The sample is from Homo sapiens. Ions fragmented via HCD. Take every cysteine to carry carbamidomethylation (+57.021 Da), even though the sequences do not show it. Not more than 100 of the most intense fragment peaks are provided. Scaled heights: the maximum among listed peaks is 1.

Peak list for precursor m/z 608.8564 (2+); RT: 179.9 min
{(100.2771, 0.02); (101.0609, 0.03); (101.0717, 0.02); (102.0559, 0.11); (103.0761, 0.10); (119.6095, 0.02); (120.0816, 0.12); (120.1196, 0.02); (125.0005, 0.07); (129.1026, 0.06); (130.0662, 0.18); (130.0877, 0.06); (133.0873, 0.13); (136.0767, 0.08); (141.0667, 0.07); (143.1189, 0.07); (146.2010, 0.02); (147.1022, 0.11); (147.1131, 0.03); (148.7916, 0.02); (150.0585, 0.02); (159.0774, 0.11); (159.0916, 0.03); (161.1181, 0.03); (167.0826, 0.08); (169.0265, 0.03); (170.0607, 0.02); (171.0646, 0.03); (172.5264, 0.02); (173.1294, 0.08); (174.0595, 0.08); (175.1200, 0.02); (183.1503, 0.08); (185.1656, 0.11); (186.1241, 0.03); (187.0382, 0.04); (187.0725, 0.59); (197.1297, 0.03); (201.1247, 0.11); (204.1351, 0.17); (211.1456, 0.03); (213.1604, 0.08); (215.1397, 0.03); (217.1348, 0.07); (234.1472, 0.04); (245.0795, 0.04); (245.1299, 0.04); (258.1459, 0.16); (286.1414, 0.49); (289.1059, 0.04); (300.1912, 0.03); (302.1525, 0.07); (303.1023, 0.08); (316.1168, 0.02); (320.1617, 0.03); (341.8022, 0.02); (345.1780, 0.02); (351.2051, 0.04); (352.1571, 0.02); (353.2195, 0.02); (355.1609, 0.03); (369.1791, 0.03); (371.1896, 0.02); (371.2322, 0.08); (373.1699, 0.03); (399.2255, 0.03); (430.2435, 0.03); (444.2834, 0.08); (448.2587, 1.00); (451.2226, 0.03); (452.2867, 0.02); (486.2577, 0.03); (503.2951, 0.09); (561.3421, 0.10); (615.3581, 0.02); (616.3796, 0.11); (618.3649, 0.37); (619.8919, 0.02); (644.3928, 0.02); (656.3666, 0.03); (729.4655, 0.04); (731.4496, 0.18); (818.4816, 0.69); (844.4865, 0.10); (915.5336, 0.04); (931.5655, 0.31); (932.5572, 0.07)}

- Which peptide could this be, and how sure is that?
  [Carbamyl]-EIISLGLPFGK 99%

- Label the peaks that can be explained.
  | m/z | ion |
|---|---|
| 102.0559 | imm E |
| 120.0816 | imm F |
| 129.1026 | y1-H2O |
| 130.0877 | y1-NH3 |
| 147.1131 | y1 |
| 173.1294 | IS-CO internal |
| 183.1503 | LP-CO internal |
| 186.1241 | y2-H2O |
| 201.1247 | IS internal |
| 204.1351 | y2 |
| 211.1456 | LP internal |
| 217.1348 | PF-CO internal |
| 245.1299 | PF internal |
| 258.1459 | a2 |
| 286.1414 | b2 |
| 302.1525 | PFG internal |
| 351.2051 | y3 |
| 371.2322 | a3 |
| 399.2255 | b3 |
| 448.2587 | y4 |
| 486.2577 | b4 |
| 561.3421 | y5 |
| 618.3649 | y6 |
| 656.3666 | b6 |
| 731.4496 | y7 |
| 818.4816 | y8 |
| 931.5655 | y9 |

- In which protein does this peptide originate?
  Polypyrimidine tract-binding protein 3 (PTBP3, O95758), residues 74 to 84.

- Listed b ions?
  b2, b3, b4 and b6.